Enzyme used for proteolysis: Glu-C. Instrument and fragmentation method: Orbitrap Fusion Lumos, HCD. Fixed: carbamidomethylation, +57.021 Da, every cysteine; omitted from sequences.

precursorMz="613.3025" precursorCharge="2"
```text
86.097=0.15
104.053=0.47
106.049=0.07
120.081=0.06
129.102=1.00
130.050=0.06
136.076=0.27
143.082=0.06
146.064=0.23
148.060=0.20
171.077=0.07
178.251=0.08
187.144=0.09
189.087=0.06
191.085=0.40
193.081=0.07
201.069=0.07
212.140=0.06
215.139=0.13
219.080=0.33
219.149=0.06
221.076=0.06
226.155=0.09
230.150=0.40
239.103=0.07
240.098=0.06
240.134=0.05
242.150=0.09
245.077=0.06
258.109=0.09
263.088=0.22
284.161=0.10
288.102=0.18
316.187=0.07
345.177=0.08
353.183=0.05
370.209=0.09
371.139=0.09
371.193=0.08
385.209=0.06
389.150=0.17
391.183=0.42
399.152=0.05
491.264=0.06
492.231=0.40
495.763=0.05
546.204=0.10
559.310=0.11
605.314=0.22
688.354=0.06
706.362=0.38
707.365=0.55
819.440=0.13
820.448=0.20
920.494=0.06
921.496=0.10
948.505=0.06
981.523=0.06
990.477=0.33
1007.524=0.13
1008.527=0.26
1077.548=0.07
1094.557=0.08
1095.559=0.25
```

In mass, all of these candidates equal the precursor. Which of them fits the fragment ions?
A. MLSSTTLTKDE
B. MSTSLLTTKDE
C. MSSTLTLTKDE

Answer: C

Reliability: 0.99
Assignments: 86.097 immonium L/I | 104.053 immonium M | 130.050 y1-H2O | 148.060 y1 | 171.077 internal ST-H2O | 187.144 internal TL-CO | 189.087 internal ST | 191.085 a2 | 201.069 b2-H2O | 212.140 internal TK-H2O | 215.139 internal TL | 219.080 b2 | 230.150 internal TK | 245.077 y2-H2O | 263.088 y2 | 288.102 b3-H2O | 316.187 internal TLT | 345.177 internal TKD | 389.150 b4-H2O | 391.183 y3 | 492.231 y4 | 605.314 y5 | 688.354 y6-H2O | 706.362 y6 | 819.440 y7 | 920.494 y8 | 1007.524 y9 | 1094.557 y10